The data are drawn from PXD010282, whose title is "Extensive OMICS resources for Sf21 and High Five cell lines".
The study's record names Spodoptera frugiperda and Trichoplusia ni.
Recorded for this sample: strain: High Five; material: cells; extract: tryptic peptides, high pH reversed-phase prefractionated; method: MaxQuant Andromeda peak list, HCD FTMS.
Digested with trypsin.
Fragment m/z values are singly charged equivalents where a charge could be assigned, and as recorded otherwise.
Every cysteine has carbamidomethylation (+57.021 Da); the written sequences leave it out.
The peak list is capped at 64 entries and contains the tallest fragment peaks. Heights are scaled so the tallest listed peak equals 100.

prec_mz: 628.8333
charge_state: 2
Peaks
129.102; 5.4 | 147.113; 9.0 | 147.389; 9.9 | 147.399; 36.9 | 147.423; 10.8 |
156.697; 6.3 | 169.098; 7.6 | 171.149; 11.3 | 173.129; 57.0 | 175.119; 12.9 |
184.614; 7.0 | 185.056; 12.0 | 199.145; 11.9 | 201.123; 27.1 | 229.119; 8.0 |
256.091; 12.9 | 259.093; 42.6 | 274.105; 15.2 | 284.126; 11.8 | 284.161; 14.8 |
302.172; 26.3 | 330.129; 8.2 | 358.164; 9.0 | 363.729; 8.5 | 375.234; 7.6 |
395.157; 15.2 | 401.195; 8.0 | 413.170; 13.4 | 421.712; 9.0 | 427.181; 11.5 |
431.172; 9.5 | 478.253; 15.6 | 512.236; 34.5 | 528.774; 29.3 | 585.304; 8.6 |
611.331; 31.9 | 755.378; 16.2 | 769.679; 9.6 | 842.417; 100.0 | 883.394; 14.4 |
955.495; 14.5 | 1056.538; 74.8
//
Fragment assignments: y1 +R at 175.119 | y3 +SL at 375.234 | y6 +QHD at 755.378 | y7 +S at 842.417 | y7^2 at 421.712 | y8 +L at 955.495 | y8^2 at 478.253 | y9 +T at 1056.538 | y9^2 at 528.774 | b2 +SL at 201.123 | b3 +T at 302.172 | b3-H2O at 284.161 | a2 at 173.129
Match: SLTLSQHDSLR (prob. 0.99)
Modified residues: none; Chemical formula: C52H89N17O19; Intensity explained: 50%; Bonds covered: 6 of 10; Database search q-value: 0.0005; Species: Trichoplusia ni; Neutral mass: 1255.652 Da